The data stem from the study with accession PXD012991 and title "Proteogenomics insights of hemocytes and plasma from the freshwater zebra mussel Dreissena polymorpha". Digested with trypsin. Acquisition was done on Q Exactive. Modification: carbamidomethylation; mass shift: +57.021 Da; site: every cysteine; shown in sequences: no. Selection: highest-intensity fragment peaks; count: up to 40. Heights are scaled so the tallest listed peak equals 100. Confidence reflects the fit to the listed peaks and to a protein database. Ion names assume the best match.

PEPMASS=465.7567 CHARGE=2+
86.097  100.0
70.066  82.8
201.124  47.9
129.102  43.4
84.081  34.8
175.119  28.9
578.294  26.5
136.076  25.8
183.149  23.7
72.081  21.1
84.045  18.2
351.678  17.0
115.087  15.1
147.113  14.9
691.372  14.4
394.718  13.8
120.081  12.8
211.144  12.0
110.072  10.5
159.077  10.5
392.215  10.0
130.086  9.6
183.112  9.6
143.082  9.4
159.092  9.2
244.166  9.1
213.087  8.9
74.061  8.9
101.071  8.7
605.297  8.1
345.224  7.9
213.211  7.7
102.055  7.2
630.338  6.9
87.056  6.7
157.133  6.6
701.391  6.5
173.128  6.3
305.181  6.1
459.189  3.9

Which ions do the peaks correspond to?
y1 = 147.113, y3 = 305.181, y4 = 392.215, y5 = 578.294, y6 = 691.372, y7++ = 394.718, b2 = 143.082, y1-H2O = 129.102, y1-NH3 = 130.086, y2-NH3 = 201.124, a2 = 115.087, internal SA = 159.077, internal PL-CO = 183.149, internal PL = 211.144, P immonium = 70.066, K-NH3 immonium = 84.081, L/I immonium = 86.097, W immonium = 159.092

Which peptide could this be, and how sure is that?
AAPLWSSAK
Estimated probability: 99%

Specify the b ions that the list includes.
b2.

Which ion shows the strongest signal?
You are looking at L/I immonium at m/z 86.097, which corresponds to the immonium ion of leucine or isoleucine.

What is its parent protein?
CBS domain-containing protein (DPMN_059317, A0A9D4C3W4), residues 128 to 136.